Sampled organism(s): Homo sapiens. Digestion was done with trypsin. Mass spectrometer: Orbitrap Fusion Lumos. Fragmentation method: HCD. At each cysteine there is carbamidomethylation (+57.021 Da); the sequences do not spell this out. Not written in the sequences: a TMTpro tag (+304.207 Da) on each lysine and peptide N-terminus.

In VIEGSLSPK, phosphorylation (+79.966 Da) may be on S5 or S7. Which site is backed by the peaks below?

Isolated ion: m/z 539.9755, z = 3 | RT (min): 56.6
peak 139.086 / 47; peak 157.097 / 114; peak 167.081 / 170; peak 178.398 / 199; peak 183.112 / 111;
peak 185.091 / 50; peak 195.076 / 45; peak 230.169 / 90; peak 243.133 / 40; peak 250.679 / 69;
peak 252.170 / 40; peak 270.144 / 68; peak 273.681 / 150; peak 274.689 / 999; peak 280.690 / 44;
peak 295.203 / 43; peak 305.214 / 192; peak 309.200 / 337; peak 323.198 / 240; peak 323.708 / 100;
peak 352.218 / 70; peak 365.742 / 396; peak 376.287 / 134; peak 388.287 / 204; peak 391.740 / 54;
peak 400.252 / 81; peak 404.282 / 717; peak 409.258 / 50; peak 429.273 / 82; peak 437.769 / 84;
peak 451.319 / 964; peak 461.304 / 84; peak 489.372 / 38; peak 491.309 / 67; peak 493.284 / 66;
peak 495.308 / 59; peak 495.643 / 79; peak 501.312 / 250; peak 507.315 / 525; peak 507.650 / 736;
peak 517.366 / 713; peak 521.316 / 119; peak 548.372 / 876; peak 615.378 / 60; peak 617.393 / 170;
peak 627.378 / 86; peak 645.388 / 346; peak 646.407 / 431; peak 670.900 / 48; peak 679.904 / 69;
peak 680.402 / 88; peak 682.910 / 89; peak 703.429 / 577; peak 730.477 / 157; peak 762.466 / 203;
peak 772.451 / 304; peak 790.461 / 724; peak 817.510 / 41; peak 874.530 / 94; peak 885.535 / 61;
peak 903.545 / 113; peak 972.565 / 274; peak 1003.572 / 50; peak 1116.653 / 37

The ions b5 at 790.461 and b6 at 903.545 fit S7 and not S5. The site is S7, and the peptide is written VIEGSLS(ph)PK.

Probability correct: 99%
Assignments:
y1: 451.32
y2: 548.37
y2++: 274.69
b1: 404.28
b2: 517.37
b3: 646.41
b4: 703.43
b5: 790.46
b6: 903.55
y3-H3PO4: 617.39
y3-H3PO4++: 309.20
y4-H3PO4: 730.48
y4-H3PO4++: 365.74
y5-H3PO4: 817.51
y5-H3PO4++: 409.26
y6-H3PO4: 874.53
y6-H3PO4++: 437.77
y7-H3PO4: 1003.57
y8-H3PO4: 1116.65
b5-H2O: 772.45
b6-H2O: 885.54
b7-H3PO4: 972.57
a1: 376.29
a2: 489.37
a5: 762.47
precursor-H3PO4+++: 507.32
internal IE: 243.13
intact tag: 305.21
precursor-H3PO4+++ M+1: 507.65